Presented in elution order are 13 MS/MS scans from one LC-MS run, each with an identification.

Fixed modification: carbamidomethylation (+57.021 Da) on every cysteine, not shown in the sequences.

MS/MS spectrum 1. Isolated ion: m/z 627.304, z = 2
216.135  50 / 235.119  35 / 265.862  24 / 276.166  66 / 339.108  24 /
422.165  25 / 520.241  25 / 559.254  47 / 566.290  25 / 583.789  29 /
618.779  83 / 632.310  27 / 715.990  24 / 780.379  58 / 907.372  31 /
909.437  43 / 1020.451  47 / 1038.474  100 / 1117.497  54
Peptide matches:
- SKEEFIEDTR	99%
Modifications: none
Cleavages seen: 6 of 9
Protein match: Glycerol kinase (glpK, O66746)
Protein positions: 448-457
Protein's organism: Aquifex aeolicus
Assignments:
276.166 y2
520.241 y4
780.379 y6
909.437 y7
1038.474 y8
583.789 y9^2
216.135 b2
1020.451 y8-18
618.779 prec-17^2

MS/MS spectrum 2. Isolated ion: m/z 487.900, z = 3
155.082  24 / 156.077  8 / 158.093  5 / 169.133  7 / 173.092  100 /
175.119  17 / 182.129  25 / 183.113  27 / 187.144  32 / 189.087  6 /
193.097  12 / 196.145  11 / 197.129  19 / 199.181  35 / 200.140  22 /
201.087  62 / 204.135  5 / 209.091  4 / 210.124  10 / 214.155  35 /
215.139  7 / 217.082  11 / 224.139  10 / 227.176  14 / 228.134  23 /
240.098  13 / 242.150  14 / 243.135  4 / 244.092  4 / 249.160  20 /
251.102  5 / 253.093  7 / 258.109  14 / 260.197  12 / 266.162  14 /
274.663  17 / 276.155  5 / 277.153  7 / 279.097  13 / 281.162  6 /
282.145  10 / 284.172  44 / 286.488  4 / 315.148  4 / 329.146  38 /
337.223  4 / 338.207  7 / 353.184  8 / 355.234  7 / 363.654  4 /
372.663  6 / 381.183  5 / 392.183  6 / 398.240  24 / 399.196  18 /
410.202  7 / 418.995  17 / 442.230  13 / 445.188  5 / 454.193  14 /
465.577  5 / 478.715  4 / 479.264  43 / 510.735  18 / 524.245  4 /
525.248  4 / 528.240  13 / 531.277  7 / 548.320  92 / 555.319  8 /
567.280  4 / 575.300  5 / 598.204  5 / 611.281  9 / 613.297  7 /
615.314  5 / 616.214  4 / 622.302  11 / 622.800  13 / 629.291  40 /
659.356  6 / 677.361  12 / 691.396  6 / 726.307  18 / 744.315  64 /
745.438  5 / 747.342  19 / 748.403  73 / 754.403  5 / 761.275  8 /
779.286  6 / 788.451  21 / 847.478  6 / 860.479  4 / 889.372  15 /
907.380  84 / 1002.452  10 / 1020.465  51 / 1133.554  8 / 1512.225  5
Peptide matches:
- AEQILYDTEDHK	99%
Modifications: none
Cleavages seen: 9 of 11
Protein match: Metallo-beta-lactamase domain-containing protein (aq_990, O67114)
Protein positions: 2-13
Protein's organism: Aquifex aeolicus
Assignments:
284.172 y2
399.196 y3
528.240 y4
629.291 y5
315.148 y5^2
744.315 y6
372.663 y6^2
907.380 y7
454.193 y7^2
1020.465 y8
510.735 y8^2
1133.554 y9
567.280 y9^2
201.087 b2
329.146 b3
442.230 b4
555.319 b5
266.162 y2-18
611.281 y5-18
726.307 y6-18
363.654 y6-18^2
889.372 y7-18
445.188 y7-18^2
1002.452 y8-18
622.302 y10-18^2
622.800 y10-17^2
173.092 a2
189.087 int(DT-28)
199.181 int(IL-28)
214.155 int(QI-28)
217.082 int(DT)
227.176 int(IL)
240.098 int(EQ-18)
242.150 int(QI)
249.160 int(LY-28)
251.102 int(YD-28)
253.093 int(DH)
258.109 int(EQ)
277.153 int(LY)
279.097 int(YD)
355.234 int(QIL)
392.183 int(LYD)

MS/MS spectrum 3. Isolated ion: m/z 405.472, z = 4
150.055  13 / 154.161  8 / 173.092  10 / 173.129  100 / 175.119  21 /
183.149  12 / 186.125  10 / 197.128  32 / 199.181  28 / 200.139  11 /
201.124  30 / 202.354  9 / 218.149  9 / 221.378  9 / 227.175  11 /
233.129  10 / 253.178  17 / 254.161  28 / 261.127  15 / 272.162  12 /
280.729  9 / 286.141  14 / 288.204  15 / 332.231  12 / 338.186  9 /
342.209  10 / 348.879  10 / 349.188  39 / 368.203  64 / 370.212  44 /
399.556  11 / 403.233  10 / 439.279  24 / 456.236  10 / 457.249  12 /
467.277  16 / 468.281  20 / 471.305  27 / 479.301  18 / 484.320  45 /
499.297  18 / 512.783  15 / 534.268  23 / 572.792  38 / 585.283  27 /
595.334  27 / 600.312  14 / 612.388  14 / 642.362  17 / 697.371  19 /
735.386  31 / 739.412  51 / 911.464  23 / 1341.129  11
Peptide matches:
- RPNVQIGDPYFGKK	99%
Modifications: none
Cleavages seen: 9 of 13
Protein match: Phosphoribosylformylglycinamidine synthase subunit PurL (purL, O67691)
Protein positions: 228-241
Protein's organism: Aquifex aeolicus
Assignments:
332.231 y3
479.301 y4
642.362 y5
739.412 y6
370.212 y6^2
911.464 y8
456.236 y8^2
512.783 y9^2
254.161 b2
368.203 b3
467.277 b4
595.334 b5
439.279 a4
286.141 int(IGD)

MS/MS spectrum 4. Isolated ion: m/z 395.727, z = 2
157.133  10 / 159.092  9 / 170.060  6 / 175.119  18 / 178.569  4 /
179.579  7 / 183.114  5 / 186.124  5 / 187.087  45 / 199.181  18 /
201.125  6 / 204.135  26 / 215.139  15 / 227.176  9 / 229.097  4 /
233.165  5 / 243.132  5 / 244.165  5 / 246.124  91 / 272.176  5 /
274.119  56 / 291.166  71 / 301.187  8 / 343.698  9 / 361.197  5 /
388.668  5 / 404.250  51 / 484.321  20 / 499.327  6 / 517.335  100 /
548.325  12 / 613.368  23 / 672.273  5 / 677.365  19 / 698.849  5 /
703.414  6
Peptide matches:
- SWILSGK	99%
Modifications: none
Cleavages seen: 5 of 6
Protein match: NADH oxidase (nox, O67007)
Protein positions: 137-143
Protein's organism: Aquifex aeolicus
Assignments:
204.135 y2
291.166 y3
404.250 y4
517.335 y5
703.414 y6
274.119 b2
186.124 y2-18
499.327 y5-18
343.698 y6-17^2
246.124 a2
183.114 int(LS-18)
199.181 int(IL-28)
201.125 int(LS)
227.176 int(IL)
159.092 imm W

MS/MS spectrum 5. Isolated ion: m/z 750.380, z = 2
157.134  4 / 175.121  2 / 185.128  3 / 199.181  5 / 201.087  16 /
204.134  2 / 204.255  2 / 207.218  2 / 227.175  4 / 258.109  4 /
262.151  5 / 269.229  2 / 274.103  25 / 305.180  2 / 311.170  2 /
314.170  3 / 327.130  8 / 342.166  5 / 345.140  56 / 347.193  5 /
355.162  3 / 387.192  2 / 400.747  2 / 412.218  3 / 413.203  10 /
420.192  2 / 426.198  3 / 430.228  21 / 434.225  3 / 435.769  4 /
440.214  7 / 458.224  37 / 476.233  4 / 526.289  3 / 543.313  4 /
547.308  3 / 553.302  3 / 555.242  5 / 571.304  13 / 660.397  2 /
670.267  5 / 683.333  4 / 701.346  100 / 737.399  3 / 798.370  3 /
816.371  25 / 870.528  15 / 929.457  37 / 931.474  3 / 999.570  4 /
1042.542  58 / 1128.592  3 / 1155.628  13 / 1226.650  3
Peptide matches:
- SGEAIIIDPGAEAEK	99%
Modifications: none
Cleavages seen: 8 of 14
Protein match: Uncharacterized protein aq_2135 (aq_2135, O67893)
Protein positions: 23-37
Protein's organism: Aquifex aeolicus
Assignments:
347.193 y3
476.233 y4
701.346 y7
816.371 y8
929.457 y9
1042.542 y10
1155.628 y11
1226.650 y12
274.103 b3
345.140 b4
458.224 b5
571.304 b6
683.333 y7-18
798.370 y8-18
327.130 b4-18
440.214 b5-18
553.302 b6-18
430.228 a5
543.313 a6
157.134 int(AI-28)
185.128 int(AI)
199.181 int(II-28)
201.087 int(EA)
227.175 int(II)
258.109 int(GEA)
314.170 int(EAI)
355.162 int(PGAE)
426.198 int(PGAEA)
555.242 int(PGAEAE)
Another precursor seems to contribute: IGNSEEPIIIETGK [z=2] - y2 204.134, y3 305.180, y4 434.225, y5 547.308, y6 660.397, y8 870.528, y9 999.570

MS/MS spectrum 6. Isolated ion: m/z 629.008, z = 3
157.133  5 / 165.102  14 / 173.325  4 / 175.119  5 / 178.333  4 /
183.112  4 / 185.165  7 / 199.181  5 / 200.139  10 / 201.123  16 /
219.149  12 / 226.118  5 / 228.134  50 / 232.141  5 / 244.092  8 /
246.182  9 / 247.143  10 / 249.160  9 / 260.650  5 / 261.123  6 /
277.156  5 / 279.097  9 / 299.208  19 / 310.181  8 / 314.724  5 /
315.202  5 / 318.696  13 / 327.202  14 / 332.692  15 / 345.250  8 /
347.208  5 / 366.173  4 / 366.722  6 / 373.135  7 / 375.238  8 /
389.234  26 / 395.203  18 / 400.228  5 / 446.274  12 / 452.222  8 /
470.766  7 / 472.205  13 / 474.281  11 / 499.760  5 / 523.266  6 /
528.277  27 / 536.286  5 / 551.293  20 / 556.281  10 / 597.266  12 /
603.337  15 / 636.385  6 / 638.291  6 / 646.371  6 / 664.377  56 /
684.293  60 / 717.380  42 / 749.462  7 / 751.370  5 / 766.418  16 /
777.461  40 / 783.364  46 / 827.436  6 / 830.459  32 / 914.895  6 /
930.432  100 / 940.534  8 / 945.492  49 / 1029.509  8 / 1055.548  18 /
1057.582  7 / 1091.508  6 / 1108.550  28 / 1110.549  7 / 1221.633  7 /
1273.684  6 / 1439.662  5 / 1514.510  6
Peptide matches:
- KGHEVLLYDINEEVVK	99%
Modifications: none
Cleavages seen: 10 of 15
Protein match: Glycerol-3-phosphate dehydrogenase [NAD(P)+] (gpsA, O67555)
Protein positions: 23-38
Protein's organism: Aquifex aeolicus
Assignments:
246.182 y2
345.250 y3
603.337 y5
717.380 y6
830.459 y7
945.492 y8
1108.550 y9
1221.633 y10
452.222 b4
551.293 b5
664.377 b6
332.692 b6^2
777.461 b7
389.234 b7^2
940.534 b8
470.766 b8^2
1055.548 b9
528.277 b9^2
646.371 b6-18
636.385 a6
749.462 a7
373.135 int(NEE)
472.205 int(DINE)
Another precursor seems to contribute: GGLVFVSSDYGR [z=2] - y1 175.119, b3 228.134, y2 232.141, b4 327.202, y3 395.203, y5 597.266, y6 684.293, y7 783.364, y8 930.432

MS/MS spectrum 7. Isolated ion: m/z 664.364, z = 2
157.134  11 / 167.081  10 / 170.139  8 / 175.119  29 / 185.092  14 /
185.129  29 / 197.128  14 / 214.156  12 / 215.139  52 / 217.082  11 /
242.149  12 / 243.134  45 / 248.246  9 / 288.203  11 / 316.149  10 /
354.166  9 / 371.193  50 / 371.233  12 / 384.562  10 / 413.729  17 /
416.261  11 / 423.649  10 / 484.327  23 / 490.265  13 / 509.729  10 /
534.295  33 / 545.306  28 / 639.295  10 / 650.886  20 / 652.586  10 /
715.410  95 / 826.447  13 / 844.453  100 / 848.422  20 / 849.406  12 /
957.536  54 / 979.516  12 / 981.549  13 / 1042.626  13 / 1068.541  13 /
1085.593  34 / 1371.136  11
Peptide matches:
- LEQIEGLEQLR	99%
Modifications: none
Cleavages seen: 8 of 10
Protein match: 3-deoxy-manno-octulosonate cytidylyltransferase (kdsB, O66914)
Protein positions: 188-198
Protein's organism: Aquifex aeolicus
Assignments:
175.119 y1
288.203 y2
416.261 y3
545.306 y4
715.410 y6
844.453 y7
957.536 y8
1085.593 y9
243.134 b2
371.193 b3
826.447 y7-18
413.729 y7-18^2
534.295 y9-18^2
354.166 b3-17
215.139 a2
214.156 int(QI-28)
242.149 int(QI)

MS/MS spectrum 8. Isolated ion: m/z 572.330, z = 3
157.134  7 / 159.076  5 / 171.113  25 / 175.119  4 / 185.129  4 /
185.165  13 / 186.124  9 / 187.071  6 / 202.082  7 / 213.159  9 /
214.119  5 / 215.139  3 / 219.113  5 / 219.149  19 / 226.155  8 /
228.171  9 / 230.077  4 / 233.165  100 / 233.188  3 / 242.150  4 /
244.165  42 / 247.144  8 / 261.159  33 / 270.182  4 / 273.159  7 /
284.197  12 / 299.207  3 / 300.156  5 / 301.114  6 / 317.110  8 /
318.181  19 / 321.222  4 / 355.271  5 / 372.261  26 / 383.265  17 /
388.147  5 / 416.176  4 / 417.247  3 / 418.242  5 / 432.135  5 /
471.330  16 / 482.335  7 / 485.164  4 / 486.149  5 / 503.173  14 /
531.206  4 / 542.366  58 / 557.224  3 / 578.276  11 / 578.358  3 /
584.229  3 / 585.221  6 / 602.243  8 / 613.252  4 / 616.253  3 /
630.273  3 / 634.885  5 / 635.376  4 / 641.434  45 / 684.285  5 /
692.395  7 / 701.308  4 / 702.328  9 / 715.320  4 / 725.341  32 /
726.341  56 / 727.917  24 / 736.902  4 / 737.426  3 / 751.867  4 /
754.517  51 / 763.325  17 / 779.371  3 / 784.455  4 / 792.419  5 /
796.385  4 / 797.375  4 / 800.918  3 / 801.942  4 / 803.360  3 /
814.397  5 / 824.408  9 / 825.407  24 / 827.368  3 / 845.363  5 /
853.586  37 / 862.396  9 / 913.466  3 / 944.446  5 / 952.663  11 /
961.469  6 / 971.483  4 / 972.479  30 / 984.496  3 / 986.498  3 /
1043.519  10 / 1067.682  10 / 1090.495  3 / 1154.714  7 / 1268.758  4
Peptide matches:
- FLADNSDVVLVAVKPK	99%
Modifications: none
Cleavages seen: 14 of 15
Protein match: Pyrroline-5-carboxylate reductase (proC, O66553)
Protein positions: 61-76
Protein's organism: Aquifex aeolicus
Assignments:
244.165 y2
372.261 y3
471.330 y4
542.366 y5
641.434 y6
321.222 y6^2
754.517 y7
853.586 y8
952.663 y9
1067.682 y10
1154.714 y11
1268.758 y12
634.885 y12^2
692.395 y13^2
727.917 y14^2
784.455 y15^2
261.159 b2
763.325 b7
862.396 b8
961.469 b9
226.155 y2-18
845.363 b8-17
233.165 a2
157.134 int(LA-28)
159.076 int(AD-28)
185.129 int(LA)
185.165 int(VL-28)
187.071 int(AD)
202.082 int(NS)
213.159 int(VL)
228.171 int(VK)
230.077 int(DN)
270.182 int(VAV)
284.197 int(LVA)
299.207 int(AVK)
300.156 int(LAD)
301.114 int(ADN)
317.110 int(DNS)
383.265 int(VLVA)
388.147 int(ADNS)
416.176 int(NSDV)
432.135 int(DNSD)
Another precursor seems to contribute: VAFVFCVGSR [z=2] - b2 171.113, y1 175.119, b3 318.181, b4 417.247, y4 418.242, y5 578.276, y6 725.341, y7 824.408, y8 971.483

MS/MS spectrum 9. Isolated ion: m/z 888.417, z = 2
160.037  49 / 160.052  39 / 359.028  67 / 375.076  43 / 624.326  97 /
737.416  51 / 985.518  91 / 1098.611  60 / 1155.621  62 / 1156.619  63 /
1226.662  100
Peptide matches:
- MCEEAGITFIGPHWK	90%
Modifications: only the fixed ones
Cleavages seen: 6 of 14
Protein match: Pyruvate carboxylase n-terminal domain (pycB, O67483)
Protein positions: 93-107
Protein's organism: Aquifex aeolicus
Assignments:
624.326 y5
737.416 y6
985.518 y8
1098.611 y9
1155.621 y10
1226.662 y11
1156.619 y10 iso1

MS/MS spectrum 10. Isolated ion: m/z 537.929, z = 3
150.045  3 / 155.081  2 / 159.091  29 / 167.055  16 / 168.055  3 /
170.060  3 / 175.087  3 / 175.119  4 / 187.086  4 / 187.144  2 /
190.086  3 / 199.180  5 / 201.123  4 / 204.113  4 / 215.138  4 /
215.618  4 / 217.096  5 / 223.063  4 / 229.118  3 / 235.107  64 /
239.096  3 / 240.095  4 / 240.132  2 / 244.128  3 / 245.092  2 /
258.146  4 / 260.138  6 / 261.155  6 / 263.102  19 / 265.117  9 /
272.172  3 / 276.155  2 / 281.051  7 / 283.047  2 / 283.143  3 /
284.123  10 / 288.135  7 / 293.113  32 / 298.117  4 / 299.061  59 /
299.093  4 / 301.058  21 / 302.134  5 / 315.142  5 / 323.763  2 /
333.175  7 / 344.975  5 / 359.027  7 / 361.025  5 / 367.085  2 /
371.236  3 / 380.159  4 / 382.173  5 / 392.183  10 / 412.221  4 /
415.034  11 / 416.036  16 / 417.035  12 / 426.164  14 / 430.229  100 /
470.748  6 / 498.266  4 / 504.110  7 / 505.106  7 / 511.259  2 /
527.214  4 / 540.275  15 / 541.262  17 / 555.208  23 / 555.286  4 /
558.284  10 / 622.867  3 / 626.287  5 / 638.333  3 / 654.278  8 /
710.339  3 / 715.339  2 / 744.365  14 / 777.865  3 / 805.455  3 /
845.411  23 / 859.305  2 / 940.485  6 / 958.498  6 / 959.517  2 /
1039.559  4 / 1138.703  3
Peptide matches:
- DFYEVLTWQPGEK	99%
Modifications: none
Cleavages seen: 10 of 12
Protein match: Phosphate-binding protein (pstS, O67815)
Protein positions: 259-271
Protein's organism: Aquifex aeolicus
Assignments:
276.155 y2
333.175 y3
430.229 y4
215.618 y4^2
558.284 y5
744.365 y6
845.411 y7
958.498 y8
263.102 b2
426.164 b3
555.208 b4
654.278 b5
258.146 y2-18
412.221 y4-18
540.275 y5-18
541.262 y5-17
940.485 y8-18
470.748 y8-18^2
1039.559 y9-18
245.092 b2-18
235.107 a2
527.214 a4
155.081 int(PG)
187.144 int(LT-28)
201.123 int(EV-28)
215.138 int(LT)
229.118 int(EV)
260.138 int(TW-28)
265.117 int(YE-28)
284.123 int(PGE)
288.135 int(TW)
293.113 int(YE)
315.142 int(WQ)
392.183 int(YEV)
159.091 imm W

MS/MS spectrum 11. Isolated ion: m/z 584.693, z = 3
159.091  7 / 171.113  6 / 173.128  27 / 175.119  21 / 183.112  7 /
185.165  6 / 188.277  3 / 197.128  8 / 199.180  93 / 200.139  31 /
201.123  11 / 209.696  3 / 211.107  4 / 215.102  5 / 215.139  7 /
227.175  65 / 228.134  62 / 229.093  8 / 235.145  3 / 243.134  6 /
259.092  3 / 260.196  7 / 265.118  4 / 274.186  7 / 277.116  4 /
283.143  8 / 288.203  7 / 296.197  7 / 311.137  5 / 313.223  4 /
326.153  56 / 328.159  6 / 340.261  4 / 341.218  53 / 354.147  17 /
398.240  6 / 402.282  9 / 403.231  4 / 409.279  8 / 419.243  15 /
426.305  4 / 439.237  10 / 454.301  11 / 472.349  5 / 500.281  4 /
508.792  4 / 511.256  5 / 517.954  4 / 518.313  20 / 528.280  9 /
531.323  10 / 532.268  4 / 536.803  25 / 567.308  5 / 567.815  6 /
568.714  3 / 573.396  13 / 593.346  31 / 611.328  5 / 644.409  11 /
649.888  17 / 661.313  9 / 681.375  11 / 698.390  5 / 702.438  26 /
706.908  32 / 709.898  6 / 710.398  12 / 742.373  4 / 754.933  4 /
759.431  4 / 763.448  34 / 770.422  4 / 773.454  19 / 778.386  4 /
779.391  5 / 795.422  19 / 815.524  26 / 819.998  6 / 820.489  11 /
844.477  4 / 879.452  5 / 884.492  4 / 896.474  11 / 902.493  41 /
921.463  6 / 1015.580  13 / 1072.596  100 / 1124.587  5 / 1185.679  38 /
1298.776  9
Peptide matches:
- ILINLLGLEELEKVR	99%
Modifications: none
Cleavages seen: 14 of 14
Protein match: Probable DNA double-strand break repair Rad50 ATPase (rad50, O67124)
Protein positions: 156-170
Protein's organism: Aquifex aeolicus
Assignments:
175.119 y1
274.186 y2
402.282 y3
531.323 y4
644.409 y5
773.454 y6
902.493 y7
1015.580 y8
1072.596 y9
536.803 y9^2
1185.679 y10
593.346 y10^2
1298.776 y11
649.888 y11^2
706.908 y12^2
763.448 y13^2
819.998 y14^2
227.175 b2
340.261 b3
454.301 b4
884.492 y7-18
698.390 y12-17^2
754.933 y13-17^2
199.180 a2
426.305 a4
171.113 int(LG)
200.139 int(IN-28)
215.139 int(LE-28)
228.134 int(IN)
243.134 int(LE)
259.092 int(EE)
341.218 int(LIN)
398.240 int(NLLG)

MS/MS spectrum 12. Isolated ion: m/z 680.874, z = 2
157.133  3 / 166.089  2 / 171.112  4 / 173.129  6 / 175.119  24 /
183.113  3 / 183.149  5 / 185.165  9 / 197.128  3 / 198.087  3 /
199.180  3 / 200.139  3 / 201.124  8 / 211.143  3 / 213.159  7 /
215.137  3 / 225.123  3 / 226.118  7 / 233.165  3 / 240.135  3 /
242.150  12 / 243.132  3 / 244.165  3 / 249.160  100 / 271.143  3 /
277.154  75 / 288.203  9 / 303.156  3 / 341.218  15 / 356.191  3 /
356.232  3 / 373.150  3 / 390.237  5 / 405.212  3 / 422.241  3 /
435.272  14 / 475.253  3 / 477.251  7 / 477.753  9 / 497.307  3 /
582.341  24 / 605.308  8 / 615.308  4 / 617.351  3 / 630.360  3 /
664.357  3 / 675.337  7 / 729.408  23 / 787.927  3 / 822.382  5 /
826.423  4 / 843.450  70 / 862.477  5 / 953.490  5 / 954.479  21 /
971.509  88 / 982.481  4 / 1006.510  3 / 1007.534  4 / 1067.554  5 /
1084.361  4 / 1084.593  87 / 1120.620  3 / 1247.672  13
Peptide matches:
- LYIQNFFFIR	99%
Modifications: none
Cleavages seen: 8 of 9
Protein match: DNA repair protein RecN (recN, O66834)
Protein positions: 5-14
Protein's organism: Aquifex aeolicus
Assignments:
175.119 y1
288.203 y2
435.272 y3
582.341 y4
729.408 y5
843.450 y6
971.509 y7
1084.593 y8
277.154 b2
390.237 b3
826.423 y6-17
954.479 y7-17
615.308 b5-17
249.160 a2
242.150 int(IQ)
356.191 int(IQN)
405.212 int(YIQ)
Another precursor seems to contribute: IVAGVGVPQLTAIM[Oxidation]EAASAAR [z=3] - b2 213.159, b4 341.218, b6 497.307, y7 675.337, y8 822.382

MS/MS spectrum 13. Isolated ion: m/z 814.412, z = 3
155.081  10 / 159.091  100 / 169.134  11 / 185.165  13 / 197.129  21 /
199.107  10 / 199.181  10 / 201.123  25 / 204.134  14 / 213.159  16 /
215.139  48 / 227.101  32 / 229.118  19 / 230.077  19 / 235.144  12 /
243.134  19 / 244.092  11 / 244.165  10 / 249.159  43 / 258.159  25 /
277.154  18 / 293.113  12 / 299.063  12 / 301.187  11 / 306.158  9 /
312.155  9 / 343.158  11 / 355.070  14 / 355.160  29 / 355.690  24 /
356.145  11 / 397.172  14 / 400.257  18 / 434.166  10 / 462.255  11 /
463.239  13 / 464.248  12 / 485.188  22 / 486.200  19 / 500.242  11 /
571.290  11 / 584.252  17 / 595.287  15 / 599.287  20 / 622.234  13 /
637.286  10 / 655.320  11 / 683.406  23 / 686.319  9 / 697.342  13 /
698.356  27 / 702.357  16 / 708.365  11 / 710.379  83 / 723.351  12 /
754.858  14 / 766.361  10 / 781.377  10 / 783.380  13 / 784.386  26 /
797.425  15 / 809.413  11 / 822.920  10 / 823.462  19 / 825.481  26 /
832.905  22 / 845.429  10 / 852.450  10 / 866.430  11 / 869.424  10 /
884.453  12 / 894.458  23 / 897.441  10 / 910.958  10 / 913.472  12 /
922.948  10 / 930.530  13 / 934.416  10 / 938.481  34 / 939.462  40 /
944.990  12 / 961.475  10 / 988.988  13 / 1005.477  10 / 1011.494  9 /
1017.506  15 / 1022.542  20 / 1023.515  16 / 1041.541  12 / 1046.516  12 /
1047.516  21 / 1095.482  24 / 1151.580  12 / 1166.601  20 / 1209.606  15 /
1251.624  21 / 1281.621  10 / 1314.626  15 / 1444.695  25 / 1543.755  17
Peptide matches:
- LSPEQMIVVYDDLDLPLGHMR	99%
Modifications: none
Cleavages seen: 11 of 20
Protein match: Peptidyl-tRNA hydrolase (pth, O66677)
Protein positions: 83-103
Protein's organism: Aquifex aeolicus
Assignments:
306.158 y2
500.242 y4
710.379 y6
355.690 y6^2
823.462 y7
938.481 y8
1166.601 y10
1281.621 y11
1444.695 y12
1543.755 y13
201.123 b2
686.319 b6
781.377 b7-18

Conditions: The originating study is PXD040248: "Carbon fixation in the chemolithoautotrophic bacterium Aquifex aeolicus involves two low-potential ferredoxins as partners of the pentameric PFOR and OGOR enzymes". Organism of origin: Aquifex aeolicus. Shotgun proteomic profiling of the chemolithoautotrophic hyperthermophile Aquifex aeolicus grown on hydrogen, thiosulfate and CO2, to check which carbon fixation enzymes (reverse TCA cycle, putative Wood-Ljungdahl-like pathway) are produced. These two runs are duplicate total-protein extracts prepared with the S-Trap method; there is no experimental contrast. Cells lysed, total soluble and membrane proteins solubilised in 5% SDS, trypsin digested on S-Trap micro columns; nano-LC C18 (EASY-spray) on Q Exactive Plus, top-10 data-dependent acquisition, Proteome Discoverer/Sequest search. Digest: trypsin. The data were collected using HCD fragmentation.